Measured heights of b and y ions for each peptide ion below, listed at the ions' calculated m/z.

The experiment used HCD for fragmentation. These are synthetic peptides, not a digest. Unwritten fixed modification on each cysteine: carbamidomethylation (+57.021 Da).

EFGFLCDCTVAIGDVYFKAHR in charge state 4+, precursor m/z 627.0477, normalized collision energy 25
	175.1190 [3%] [y1]
	277.1183 [3%] [b2]
	312.1779 [2%] [y2]
	334.1397 [1%] [b3]
	383.2150 [2%] [y3]
	402.5524 [2%] [y10+++]
	426.2314 [1%] [y11+++]
	459.2542 [2%] [y12+++]
	460.7587 [4%] [y7++]
	481.2082 [4%] [b4]
	511.3099 [2%] [y4]
	518.2722 [2%] [y8++]
	546.7829 [38%] [y9++]
	594.2922 [5%] [b5]
	603.3250 [39%] [y10++]
	637.9662 [8%] [y16+++]
	638.8435 [100%] [y11++]
	658.3784 [4%] [y5]
	675.6609 [5%] [y17+++]
	688.3777 [30%] [y12++]
	738.9016 [15%] [y13++]
	754.3229 [2%] [b6]
	818.9169 [5%] [y14++]
	821.4417 [5%] [y6]
	869.3498 [3%] [b7]
	876.4303 [5%] [y15++]
	956.4456 [3%] [y16++]
	1029.3805 [2%] [b8]
	1092.5585 [3%] [y9]
	1130.4281 [6%] [b9]

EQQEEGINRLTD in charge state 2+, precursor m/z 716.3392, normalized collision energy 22
	134.0448 [2%] [y1]
	235.0925 [59%] [y2]
	258.1085 [46%] [b2]
	348.1765 [16%] [y3]
	386.1670 [13%] [b3]
	504.2776 [21%] [y4]
	515.2096 [12%] [b4]
	542.7545 [13%] [b9++]
	587.7886 [36%] [y10++]
	599.2966 [36%] [b10++]
	618.3206 [84%] [y5]
	644.2522 [16%] [b5]
	649.8204 [73%] [b11++]
	651.8179 [7%] [y11++]
	701.2737 [5%] [b6]
	731.4046 [17%] [y6]
	788.4261 [100%] [y7]
	814.3577 [14%] [b7]
	917.4687 [57%] [y8]
	928.4007 [3%] [b8]
	1046.5112 [46%] [y9]
	1084.5018 [12%] [b9]
	1174.5698 [43%] [y10]
	1197.5858 [20%] [b10]

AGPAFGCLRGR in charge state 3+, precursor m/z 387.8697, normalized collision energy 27
	129.0659 [5%] [b2]
	175.1190 [1%] [y1]
	226.1186 [5%] [b3]
	232.1404 [1%] [y2]
	359.6925 [17%] [y6++]
	388.2415 [2%] [y3]
	433.2267 [72%] [y7++]
	468.7452 [100%] [y8++]
	517.2716 [26%] [y9++]
	545.7823 [11%] [y10++]

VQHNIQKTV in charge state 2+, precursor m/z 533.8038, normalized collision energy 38
	110.0706 [79%] [imm H]
	118.0863 [14%] [y1]
	219.1339 [57%] [y2]
	228.1343 [41%] [b2]
	347.2289 [28%] [y3]
	365.1932 [100%] [b3]
	420.2403 [12%] [y7++]
	475.2643 [7%] [b8++]
	479.2361 [56%] [b4]
	592.3202 [42%] [b5]
	702.4145 [8%] [y6]
	720.3787 [23%] [b6]
	839.4734 [24%] [y7]

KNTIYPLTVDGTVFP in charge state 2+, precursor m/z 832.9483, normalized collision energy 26
	116.0706 [41%] [y1]
	263.1390 [100%] [y2]
	457.2769 [14%] [b4]
	466.2660 [2%] [b8++]
	515.8002 [4%] [b9++]
	573.3137 [7%] [b10++]
	601.8244 [4%] [b11++]
	620.3402 [36%] [b5]
	652.3483 [17%] [b12++]
	701.8824 [6%] [b13++]
	775.4167 [5%] [b14++]
	830.4771 [6%] [b7]
	931.5247 [8%] [b8]
	1030.5931 [8%] [b9]
	1045.5564 [4%] [y10]
	1145.6201 [4%] [b10]
	1208.6198 [3%] [y11]
	1303.6892 [7%] [b12]
	1402.7577 [24%] [b13]
	1549.8260 [4%] [b14]

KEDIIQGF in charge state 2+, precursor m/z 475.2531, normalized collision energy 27
	166.0863 [92%] [y1]
	223.1077 [100%] [y2]
	258.1448 [7%] [b2]
	300.1736 [6%] [b5++]
	351.1663 [19%] [y3]
	364.2029 [7%] [b6++]
	373.1718 [10%] [b3]
	392.7136 [6%] [b7++]
	464.2504 [5%] [y4]
	486.2558 [53%] [b4]
	599.3399 [74%] [b5]
	692.3614 [4%] [y6]
	727.3985 [47%] [b6]
	784.4199 [26%] [b7]

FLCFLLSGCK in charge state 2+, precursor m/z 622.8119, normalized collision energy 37
	147.1128 [19%] [y1]
	261.1598 [41%] [b2]
	307.1435 [34%] [y2]
	364.1649 [47%] [y3]
	421.1904 [80%] [b3]
	451.1969 [100%] [y4]
	564.2810 [69%] [y5]
	568.2588 [1%] [b4]
	677.3651 [54%] [y6]
	824.4335 [44%] [y7]
	984.4641 [50%] [y8]
	1097.5482 [6%] [y9]

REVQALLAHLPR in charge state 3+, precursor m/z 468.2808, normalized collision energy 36
	175.1190 [16%] [y1]
	257.1426 [17%] [b4++]
	261.6610 [35%] [y4++]
	272.1717 [41%] [y2]
	286.1510 [4%] [b2]
	292.6612 [7%] [b5++]
	297.1795 [12%] [y5++]
	349.2032 [2%] [b6++]
	353.7216 [4%] [y6++]
	385.2194 [8%] [b3]
	385.2558 [31%] [y3]
	513.2780 [37%] [b4]
	522.3147 [52%] [y4]
	584.3151 [100%] [b5]
	593.3518 [72%] [y5]
	697.3992 [56%] [b6]
	706.4359 [44%] [y6]
	810.4832 [15%] [b7]
	819.5200 [8%] [y7]
	881.5203 [16%] [b8]
	890.5571 [3%] [y8]

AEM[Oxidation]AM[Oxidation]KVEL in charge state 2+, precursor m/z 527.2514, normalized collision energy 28
	132.1019 [76%] [y1]
	201.0870 [100%] [b2]
	261.1445 [32%] [y2]
	347.6486 [15%] [b6++]
	348.1224 [39%] [b3]
	360.2129 [5%] [y3]
	397.1828 [14%] [b7++]
	419.1595 [18%] [b4]
	427.2115 [48%] [y7++]
	461.7041 [41%] [b8++]
	488.3079 [30%] [y4]
	491.7328 [11%] [y8++]
	566.1949 [35%] [b5]
	635.3433 [29%] [y5]
	694.2899 [39%] [b6]
	706.3804 [71%] [y6]
	793.3583 [91%] [b7]
	853.4158 [74%] [y7]
	922.4009 [53%] [b8]
	982.4584 [3%] [y8]